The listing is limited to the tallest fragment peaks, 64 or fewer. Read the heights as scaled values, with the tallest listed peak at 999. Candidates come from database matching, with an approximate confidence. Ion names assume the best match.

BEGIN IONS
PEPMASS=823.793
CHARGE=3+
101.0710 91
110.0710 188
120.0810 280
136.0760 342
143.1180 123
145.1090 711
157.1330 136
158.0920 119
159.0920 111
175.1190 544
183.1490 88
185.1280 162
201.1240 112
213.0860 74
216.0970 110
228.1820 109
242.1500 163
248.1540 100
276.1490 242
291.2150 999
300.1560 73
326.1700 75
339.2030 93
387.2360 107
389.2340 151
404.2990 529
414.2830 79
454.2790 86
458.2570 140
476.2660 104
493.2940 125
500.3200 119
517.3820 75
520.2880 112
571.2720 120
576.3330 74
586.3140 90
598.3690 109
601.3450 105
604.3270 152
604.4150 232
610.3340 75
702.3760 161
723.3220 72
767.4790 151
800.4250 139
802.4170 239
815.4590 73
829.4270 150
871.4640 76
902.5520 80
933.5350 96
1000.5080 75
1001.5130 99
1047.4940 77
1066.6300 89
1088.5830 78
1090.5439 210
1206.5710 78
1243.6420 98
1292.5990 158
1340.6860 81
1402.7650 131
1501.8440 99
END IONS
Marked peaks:
- 101.0710: imm Q
- 136.0760: imm Y
- 145.1090: whole tag
- 248.1540: a1
- 276.1490: b1
- 291.2150: y1
- 300.1560: int(AEV)
- 339.2030: int(QPL)
- 389.2340: b2
- 404.2990: y2
- 458.2570: b3-18
- 476.2660: b3
- 517.3820: y3
- 576.3330: a4
- 586.3140: b4-18
- 598.3690: int(PLK[iTRAQ4plex]D)
- 601.3450: b8^2
- 604.3270: b4
- 604.4150: y4
- 702.3760: b10^2
- 767.4790: y5
- 800.4250: int(PLK[iTRAQ4plex]DSD)
- 802.4170: b12^2
- 933.5350: y14^2
- 1066.6300: y8
Sequence: [iTRAQ4plex]-MLSQPLK[iTRAQ4plex]DSDAEVYSIIK[iTRAQ4plex] (prob. 99%)
Chemical formula: C102[13C]9H185N24[15N]3O33S; Share of listed intensity explained: 52%; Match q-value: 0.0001; Source protein: Serine hydroxymethyltransferase, cytosolic (Shmt1, P50431); Protein's organism: Mus musculus; Neutral mass: 2468.357 Da

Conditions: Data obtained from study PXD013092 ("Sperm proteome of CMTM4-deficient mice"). Taxonomy: Mus musculus. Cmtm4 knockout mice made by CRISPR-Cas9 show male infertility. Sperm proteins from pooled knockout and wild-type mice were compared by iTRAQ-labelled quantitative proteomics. Recorded for this sample: material: sperm; itraq mix: Cmtm4 knockout and wild type. The digesting enzyme was trypsin. The spectra were recorded on Q Exactive.